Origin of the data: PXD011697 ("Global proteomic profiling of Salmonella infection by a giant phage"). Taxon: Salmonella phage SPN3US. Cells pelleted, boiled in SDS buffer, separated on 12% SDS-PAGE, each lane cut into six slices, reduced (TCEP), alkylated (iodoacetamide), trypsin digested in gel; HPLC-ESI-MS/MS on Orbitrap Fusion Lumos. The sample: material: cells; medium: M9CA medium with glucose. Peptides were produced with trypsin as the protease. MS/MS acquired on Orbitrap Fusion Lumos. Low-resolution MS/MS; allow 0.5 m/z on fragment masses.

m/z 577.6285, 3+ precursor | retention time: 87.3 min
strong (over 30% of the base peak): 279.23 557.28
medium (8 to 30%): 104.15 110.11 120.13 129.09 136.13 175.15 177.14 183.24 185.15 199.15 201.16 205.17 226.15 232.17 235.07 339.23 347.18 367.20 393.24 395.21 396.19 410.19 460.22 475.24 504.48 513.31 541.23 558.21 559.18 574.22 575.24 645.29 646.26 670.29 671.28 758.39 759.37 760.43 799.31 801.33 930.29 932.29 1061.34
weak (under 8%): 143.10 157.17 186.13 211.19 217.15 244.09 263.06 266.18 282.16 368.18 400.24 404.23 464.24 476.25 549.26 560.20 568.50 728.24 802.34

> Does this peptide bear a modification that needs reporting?
None to report.

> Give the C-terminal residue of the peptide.
R, that is, arginine.

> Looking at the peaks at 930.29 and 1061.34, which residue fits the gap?
They sit 131.05 apart, and that matches methionine (M) (residue mass 131.04).

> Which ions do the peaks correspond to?
175.15 y1, 232.17 y2, 347.18 y3, 460.22 y4, 557.28 y5, 279.23 y5²⁺, 670.29 y6, 801.33 y7, 932.29 y8, 205.17 b2, 728.24 b7, 799.31 b8, 400.24 b8²⁺, 930.29 b9, 1061.34 b10, 157.17 y1-H2O, 177.14 a2, 104.15 immonium M, 120.13 immonium F, 558.21 y5 M+1, 802.34 y7 M+1

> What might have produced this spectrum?
  GFGQPQLAMMLPLDGR | confident

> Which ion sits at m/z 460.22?
m/z 460.22 corresponds to y4, i.e. the last 4 residues (LDGR), charge 1+.

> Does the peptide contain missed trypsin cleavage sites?
There are none.